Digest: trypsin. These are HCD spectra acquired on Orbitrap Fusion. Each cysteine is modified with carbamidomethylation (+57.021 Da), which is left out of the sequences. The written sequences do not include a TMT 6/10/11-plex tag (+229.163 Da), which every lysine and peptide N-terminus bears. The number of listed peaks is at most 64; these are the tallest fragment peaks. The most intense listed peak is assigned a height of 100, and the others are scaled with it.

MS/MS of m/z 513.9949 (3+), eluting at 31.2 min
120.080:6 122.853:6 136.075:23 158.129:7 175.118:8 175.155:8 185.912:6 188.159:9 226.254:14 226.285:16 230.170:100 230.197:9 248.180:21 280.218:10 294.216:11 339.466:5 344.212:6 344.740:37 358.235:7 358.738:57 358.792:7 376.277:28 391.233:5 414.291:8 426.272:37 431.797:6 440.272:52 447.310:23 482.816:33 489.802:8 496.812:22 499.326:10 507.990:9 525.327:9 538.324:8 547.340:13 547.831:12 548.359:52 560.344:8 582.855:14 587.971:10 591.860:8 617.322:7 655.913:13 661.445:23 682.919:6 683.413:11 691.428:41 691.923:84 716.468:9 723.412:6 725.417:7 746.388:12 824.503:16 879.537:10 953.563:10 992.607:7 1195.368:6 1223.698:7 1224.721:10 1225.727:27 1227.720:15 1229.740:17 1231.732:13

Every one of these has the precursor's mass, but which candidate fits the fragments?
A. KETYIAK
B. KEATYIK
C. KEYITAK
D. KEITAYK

KEYITAK (C). The counts of b and y ions that match are 9 for A, 7 for B, 15 for C and 7 for D.

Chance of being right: 99%
Peak assignments: immonium Y (136.075); cleaved tag (230.170); b(1)^2 (294.216); b(2)^2 (358.738); y(1) (376.277); b(3)^2 (440.272); y(2) (447.310); b(4)^2 (496.812); p-H2O^3 (507.990); b(5)-H2O^2 (538.324); b(5)^2 (547.340); y(3) (548.359); b(6)^2 (582.855); y(4) (661.445); b(2) (716.468); y(5) (824.503); b(3) (879.537); y(6) (953.563); b(4) (992.607)